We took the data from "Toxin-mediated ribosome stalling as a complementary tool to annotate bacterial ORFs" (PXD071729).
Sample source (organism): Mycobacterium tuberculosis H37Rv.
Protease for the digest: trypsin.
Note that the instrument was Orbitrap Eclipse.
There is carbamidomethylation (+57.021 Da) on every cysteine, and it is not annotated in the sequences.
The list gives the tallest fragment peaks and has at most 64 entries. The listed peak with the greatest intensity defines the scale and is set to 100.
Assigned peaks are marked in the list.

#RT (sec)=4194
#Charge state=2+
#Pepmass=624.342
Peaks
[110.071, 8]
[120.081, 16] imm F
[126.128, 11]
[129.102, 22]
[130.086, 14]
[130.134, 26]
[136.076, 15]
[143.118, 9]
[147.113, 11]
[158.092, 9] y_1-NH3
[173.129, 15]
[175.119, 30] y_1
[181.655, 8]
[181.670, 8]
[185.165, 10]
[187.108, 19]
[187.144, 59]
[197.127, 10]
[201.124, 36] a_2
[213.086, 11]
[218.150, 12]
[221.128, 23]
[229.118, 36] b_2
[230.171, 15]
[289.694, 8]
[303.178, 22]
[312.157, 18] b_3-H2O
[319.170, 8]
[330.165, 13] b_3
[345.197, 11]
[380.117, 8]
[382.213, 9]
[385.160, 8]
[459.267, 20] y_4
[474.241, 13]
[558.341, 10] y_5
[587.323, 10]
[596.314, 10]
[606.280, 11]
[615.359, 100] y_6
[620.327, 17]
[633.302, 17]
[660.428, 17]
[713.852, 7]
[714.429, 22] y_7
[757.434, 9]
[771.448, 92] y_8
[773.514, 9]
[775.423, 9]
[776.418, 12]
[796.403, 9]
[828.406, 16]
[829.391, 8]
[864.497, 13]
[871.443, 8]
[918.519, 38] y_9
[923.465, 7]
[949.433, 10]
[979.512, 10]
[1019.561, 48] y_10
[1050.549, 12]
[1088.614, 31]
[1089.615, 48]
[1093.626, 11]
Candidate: VETFGVGVGQVR (prob. 99%)
Modified residues: none; Molecular formula: C55H90N16O17; Backbone bonds with an ion: 8 of 11; Taxon: Mycobacterium tuberculosis